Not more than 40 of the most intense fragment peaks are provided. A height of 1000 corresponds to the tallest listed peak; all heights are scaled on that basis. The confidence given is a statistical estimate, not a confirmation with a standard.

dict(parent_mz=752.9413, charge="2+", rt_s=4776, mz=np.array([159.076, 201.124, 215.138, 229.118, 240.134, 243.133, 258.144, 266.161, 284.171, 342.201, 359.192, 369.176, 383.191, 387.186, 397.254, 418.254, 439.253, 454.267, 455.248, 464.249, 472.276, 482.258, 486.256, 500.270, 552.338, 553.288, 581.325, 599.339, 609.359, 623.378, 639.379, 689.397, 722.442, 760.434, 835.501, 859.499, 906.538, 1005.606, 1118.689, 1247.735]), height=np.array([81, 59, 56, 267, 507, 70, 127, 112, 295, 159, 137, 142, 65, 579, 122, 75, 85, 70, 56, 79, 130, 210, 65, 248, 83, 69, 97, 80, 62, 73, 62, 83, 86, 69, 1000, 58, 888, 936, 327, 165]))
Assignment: GTVEIVAPVELIHK, very strong, 99%
PTMs: none
Mass error: +1.3 ppm
Matched intensity: 91%
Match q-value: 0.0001
Precursor neutral mass: 1503.868 Da
Peak annotations: b2 at 159.076, int TV at 201.124, int EI-CO at 215.138, int VE at 229.118, b3-H2O at 240.134, int EI at 243.133, b3 at 258.144, y2-H2O at 266.161, y2 at 284.171, int VEI at 342.201, a4 at 359.192, b4-H2O at 369.176, b4 at 387.186, y3 at 397.254, y7^2 at 418.254, int PVEL at 439.253, a5 at 472.276, b5-H2O at 482.258, b5 at 500.270, int PVELI at 552.338, b6-H2O at 581.325, b6 at 599.339, y5 at 639.379, int PVELIH at 689.397, y7 at 835.501, y8 at 906.538, y9 at 1005.606, y10 at 1118.689, y11 at 1247.735

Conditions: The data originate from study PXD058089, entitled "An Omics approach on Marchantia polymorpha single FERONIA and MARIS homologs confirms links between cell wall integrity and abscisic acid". Derived from Marchantia polymorpha. Experimental condition: run type: fraction series; material: thallus with rhizoids; pooled conditions: Tak-1, Tak-2, Mpfer-1, Mpmri-1; extract: strong cation exchange fractionation; fraction: SCX fraction 7. The sample was digested using trypsin. Fragmentation: HCD; instrument: Q Exactive Plus.